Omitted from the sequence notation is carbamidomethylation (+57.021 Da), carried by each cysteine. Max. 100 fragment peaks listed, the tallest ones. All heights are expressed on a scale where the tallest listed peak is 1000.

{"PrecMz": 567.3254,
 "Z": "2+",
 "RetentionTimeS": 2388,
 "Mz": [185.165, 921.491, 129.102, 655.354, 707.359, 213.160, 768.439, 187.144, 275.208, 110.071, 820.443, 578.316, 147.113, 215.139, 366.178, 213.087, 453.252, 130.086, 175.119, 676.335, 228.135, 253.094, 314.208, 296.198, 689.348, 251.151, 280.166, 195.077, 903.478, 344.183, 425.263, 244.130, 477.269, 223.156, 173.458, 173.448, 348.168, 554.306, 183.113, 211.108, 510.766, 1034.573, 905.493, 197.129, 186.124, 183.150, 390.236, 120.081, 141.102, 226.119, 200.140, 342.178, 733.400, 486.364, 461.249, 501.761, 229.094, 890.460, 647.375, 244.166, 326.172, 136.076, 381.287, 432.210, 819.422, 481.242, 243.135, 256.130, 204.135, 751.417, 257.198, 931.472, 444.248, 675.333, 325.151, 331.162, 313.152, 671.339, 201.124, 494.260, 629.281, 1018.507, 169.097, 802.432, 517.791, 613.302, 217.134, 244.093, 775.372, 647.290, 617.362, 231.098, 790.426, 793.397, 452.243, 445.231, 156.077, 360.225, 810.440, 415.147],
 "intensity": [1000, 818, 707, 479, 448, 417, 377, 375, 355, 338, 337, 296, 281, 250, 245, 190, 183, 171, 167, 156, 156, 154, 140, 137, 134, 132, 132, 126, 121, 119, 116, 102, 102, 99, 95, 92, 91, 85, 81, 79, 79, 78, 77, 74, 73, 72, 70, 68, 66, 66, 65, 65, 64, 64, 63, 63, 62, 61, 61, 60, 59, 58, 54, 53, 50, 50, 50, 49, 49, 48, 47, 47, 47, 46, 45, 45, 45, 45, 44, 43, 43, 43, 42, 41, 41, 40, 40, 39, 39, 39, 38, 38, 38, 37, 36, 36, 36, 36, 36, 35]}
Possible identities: {"VLTLETSDKK": "99%"}
Modified residues: none; Chemical formula: C49H88N12O18; Bonds covered: 9 of 9; Protein: DUF2207 domain-containing protein (HMPREF0397_0905, D5RCH0); Location: 336-345; Observed mass: 1132.636 Da
Assignments: 129.102 -> y1-H2O+, 130.086 -> y1-NH3+, 147.113 -> y1+, 185.165 -> a2+, 213.160 -> b2+, 257.198 -> y2-H2O+, 275.208 -> y2+, 296.198 -> b3-H2O+, 313.152 -> internal-SDK-H2O, 314.208 -> b3+, 326.172 -> internal-TLE-H2O, 331.162 -> internal-SDK, 344.183 -> internal-TLE, 390.236 -> y3+, 432.210 -> internal-TSDK, 445.231 -> internal-TLET, 452.243 -> y8-H2O++, 461.249 -> y8++, 477.269 -> y4+, 517.791 -> y9++, 578.316 -> y5+, 689.348 -> y6-H2O+, 707.359 -> y6+, 802.432 -> y7-H2O+, 820.443 -> y7+, 903.478 -> y8-H2O+, 921.491 -> y8+, 1034.573 -> y9+

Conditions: This sample is of Fusobacterium nucleatum subsp. nucleatum ATCC 23726 origin. Conditions of this sample: strain: ATCC 23726; material: cells; genome: NZ_CP028109.1. Proteins were subjected to digestion with trypsin. MS instrument: Orbitrap Fusion | fragmentation: HCD.